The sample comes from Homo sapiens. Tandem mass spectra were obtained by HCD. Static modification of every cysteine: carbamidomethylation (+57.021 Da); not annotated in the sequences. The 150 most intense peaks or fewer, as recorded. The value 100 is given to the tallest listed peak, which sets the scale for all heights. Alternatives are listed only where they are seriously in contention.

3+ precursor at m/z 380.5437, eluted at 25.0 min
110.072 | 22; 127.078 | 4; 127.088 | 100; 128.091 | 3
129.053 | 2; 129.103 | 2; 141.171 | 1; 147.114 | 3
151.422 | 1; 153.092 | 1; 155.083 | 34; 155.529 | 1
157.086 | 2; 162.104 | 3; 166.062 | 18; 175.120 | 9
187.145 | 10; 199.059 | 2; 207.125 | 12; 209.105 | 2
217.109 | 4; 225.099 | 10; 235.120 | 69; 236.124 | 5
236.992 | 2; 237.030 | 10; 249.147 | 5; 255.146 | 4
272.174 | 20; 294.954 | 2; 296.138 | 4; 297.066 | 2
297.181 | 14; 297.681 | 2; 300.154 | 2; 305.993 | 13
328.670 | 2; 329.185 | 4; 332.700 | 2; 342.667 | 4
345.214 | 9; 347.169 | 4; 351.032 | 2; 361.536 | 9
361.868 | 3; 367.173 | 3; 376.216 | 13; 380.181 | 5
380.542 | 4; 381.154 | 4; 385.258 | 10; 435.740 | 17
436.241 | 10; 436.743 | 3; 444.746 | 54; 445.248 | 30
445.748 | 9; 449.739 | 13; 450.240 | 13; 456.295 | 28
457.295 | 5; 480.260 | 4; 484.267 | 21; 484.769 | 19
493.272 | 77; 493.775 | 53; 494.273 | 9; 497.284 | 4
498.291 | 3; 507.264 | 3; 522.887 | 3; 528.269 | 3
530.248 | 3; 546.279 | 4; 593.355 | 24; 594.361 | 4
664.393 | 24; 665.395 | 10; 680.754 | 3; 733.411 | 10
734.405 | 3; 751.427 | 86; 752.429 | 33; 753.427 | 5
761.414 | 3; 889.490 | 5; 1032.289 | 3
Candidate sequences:
1. GPPHSAHALPR - 0.99
Modifications: none | Formula: C50H78N18O13 | Error: +8.5 ppm | Protein: G2 and S phase-expressed protein 1 (GTSE1, Q9NYZ3) | Position in protein: 204-214 | Species: Homo sapiens | Neutral mass: 1138.609 Da | Stretches of unproven order: none
Peaks accounted for: 175.120 is y1 | 272.174 is y2 | 385.258 is y3 | 456.295 is y4 | 593.355 is y5 | 297.181 is y5^2 | 664.393 is y6 | 332.700 is y6^2 | 751.427 is y7 | 376.216 is y7^2 | 444.746 is y8^2 | 493.272 is y9^2 | 329.185 is y9^3 | 361.536 is y10^3 | 155.083 is b2 | 342.667 is b7^2 | 255.146 is y2-17 | 733.411 is y7-18 | 734.405 is y7-17 | 435.740 is y8-18^2 | 484.267 is y9-18^2 | 127.088 is a2 | 380.542 is prec^3 | 207.125 is PH-28 internal | 209.105 is AH internal | 225.099 is HS internal | 235.120 is PH internal | 296.138 is HSA internal | 367.173 is SAHA internal | 530.248 is PHSAH internal | 110.072 is imm. H | 128.091 is a2 isotope | 236.124 is PH internal isotope | 297.681 is y5^2 isotope | 361.868 is y10^3 isotope | 436.241 is y8-18^2 isotope | 436.743 is y8-18^2 2nd isotope | 445.248 is y8^2 isotope | 445.748 is y8^2 2nd isotope | 457.295 is y4 isotope | 484.769 is y9-18^2 isotope | 493.775 is y9^2 isotope | 494.273 is y9^2 2nd isotope | 594.361 is y5 isotope | 665.395 is y6 isotope | 752.429 is y7 isotope | 753.427 is y7 2nd isotope